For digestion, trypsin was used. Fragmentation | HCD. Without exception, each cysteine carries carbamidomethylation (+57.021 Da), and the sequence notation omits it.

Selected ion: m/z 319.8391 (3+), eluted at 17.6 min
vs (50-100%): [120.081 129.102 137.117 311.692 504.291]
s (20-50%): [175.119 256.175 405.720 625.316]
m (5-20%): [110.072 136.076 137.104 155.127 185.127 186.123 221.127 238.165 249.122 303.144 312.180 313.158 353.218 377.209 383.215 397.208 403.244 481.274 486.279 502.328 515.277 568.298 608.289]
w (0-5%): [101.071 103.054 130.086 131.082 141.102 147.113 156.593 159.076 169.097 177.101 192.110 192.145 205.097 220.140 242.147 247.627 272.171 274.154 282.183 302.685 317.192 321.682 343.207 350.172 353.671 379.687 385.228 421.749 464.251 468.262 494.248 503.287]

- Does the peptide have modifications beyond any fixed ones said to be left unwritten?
  Nope.

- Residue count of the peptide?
  The peptide is 9 residues long.

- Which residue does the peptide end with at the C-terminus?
  Arginine, i.e. R.

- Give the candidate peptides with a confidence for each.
  FGKGGQAHR [0.99]

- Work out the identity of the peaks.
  {"101.071": "imm Q", "110.072": "imm H", "120.081": "imm F", "156.593": "y2++", "175.119": "y1", "177.101": "a2", "192.110": "y3++", "205.097": "b2", "247.627": "y4-NH3++", "312.180": "y2", "313.158": "y6++", "377.209": "y7++", "383.215": "y3", "397.208": "y8-NH3++", "405.720": "y8++", "494.248": "y4-NH3", "568.298": "y5", "608.289": "y6-NH3", "625.316": "y6"}